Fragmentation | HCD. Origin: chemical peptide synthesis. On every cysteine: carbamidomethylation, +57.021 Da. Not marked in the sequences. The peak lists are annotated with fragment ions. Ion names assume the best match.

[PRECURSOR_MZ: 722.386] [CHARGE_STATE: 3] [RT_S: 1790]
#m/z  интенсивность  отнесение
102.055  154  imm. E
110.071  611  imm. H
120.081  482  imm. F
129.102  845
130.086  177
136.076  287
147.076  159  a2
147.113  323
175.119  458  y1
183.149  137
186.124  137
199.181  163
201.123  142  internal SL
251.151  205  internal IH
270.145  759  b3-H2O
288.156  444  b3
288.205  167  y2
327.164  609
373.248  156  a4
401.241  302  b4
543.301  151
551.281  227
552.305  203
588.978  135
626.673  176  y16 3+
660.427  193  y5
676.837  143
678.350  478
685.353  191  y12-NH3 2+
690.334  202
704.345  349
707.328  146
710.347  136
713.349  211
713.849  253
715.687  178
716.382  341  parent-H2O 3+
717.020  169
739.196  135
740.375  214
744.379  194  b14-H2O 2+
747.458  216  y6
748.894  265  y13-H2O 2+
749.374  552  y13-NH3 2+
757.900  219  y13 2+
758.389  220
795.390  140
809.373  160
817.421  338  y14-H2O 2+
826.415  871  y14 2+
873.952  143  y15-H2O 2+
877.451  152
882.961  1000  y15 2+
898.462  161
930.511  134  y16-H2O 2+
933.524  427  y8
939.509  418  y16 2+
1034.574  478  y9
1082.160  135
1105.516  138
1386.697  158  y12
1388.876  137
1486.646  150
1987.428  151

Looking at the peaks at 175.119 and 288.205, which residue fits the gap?
Gap 113.086: leucine or isoleucine (L/I), residue mass 113.084.

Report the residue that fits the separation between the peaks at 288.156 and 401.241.
The gap equals 113.085 and corresponds to leucine or isoleucine (L/I), which has a residue mass of 113.084.

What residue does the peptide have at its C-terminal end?
R (arginine).

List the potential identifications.
SSLIIHQQSHTGESPFKLR
Match confidence: 99%
Next best: n/a